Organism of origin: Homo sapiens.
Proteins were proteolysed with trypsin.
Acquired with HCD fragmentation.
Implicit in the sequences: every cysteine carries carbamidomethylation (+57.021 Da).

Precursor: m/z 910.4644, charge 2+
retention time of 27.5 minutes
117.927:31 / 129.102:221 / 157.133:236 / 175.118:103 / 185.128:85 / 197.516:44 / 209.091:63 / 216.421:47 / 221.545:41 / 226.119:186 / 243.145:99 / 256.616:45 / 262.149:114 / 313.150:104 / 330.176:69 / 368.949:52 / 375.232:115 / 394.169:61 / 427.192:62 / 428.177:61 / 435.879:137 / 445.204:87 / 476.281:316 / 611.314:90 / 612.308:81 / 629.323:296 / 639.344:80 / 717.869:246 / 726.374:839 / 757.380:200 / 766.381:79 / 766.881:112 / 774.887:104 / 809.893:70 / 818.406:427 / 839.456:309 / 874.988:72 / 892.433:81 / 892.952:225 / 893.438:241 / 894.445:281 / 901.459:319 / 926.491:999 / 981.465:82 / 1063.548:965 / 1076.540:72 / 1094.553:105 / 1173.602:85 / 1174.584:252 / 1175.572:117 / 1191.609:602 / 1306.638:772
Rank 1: AISNKDQHSISYTLSR
Assignment confidence: 99%
Formula: C77H126N24O27
Monoisotopic mass: 1818.9224 Da
Precursor error: -4.5 ppm
Explained intensity: 81%
Protein match: E3 ubiquitin-protein ligase pellino homolog 1 (PELI1, Q96FA3)
Position in protein: 68-83
Order taken from the database: A1-I2
Matched peaks:
157.133	a2
175.118	y1
185.128	b2
243.145	internal-NK
262.149	y2
330.176	internal-SNK
375.232	y3
445.204	internal-SNKD
476.281	y4
611.314	b6-H2O
629.323	b6
639.344	y5
717.869	y12^2
726.374	y6
757.380	b7
766.381	y13-NH3^2
766.881	y13-NH3^2+i
774.887	y13^2
809.893	y14-NH3^2
818.406	y14^2
839.456	y7
894.445	b8
901.459	precursor-H2O^2
926.491	y8
981.465	b9
1063.548	y9
1076.540	b10-H2O
1094.553	b10
1173.602	y10-H2O
1174.584	y10-NH3
1191.609	y10
1306.638	y11